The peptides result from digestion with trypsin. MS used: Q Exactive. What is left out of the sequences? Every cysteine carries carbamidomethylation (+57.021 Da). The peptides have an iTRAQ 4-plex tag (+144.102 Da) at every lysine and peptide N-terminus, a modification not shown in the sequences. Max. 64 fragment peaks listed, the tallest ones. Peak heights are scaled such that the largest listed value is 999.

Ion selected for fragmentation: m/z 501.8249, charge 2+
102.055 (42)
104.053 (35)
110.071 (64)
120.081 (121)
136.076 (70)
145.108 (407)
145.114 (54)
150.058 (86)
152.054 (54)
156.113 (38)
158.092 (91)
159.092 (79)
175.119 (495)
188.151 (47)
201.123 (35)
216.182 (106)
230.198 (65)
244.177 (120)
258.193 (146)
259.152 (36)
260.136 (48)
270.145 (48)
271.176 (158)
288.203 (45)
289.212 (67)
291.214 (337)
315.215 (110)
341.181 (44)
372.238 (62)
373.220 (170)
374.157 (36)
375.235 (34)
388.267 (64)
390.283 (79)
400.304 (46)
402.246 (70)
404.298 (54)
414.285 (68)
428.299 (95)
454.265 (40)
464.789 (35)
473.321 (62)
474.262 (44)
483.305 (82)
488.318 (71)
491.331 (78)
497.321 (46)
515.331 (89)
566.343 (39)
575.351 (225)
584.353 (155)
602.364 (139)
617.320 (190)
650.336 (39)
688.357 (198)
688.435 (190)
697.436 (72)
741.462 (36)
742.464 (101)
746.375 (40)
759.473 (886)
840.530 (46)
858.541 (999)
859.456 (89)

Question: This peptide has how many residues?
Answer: Residues: 8.

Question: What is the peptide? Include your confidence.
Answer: VALSSLLR
Confidence in the match: very high
Runners-up: n/a

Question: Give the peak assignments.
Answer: 175.119 y1 | 288.203 y2 | 488.318 y4 | 575.351 y5 | 688.435 y6 | 759.473 y7 | 244.177 b1 | 315.215 b2 | 428.299 b3 | 515.331 b4 | 602.364 b5 | 158.092 y1-NH3 | 271.176 y2-NH3 | 741.462 y7-H2O | 497.321 b4-H2O | 584.353 b5-H2O | 697.436 b6-H2O | 216.182 a1 | 400.304 a3 | 201.123 internal LS | 145.108 tag ion

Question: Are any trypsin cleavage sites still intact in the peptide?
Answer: Count: 0.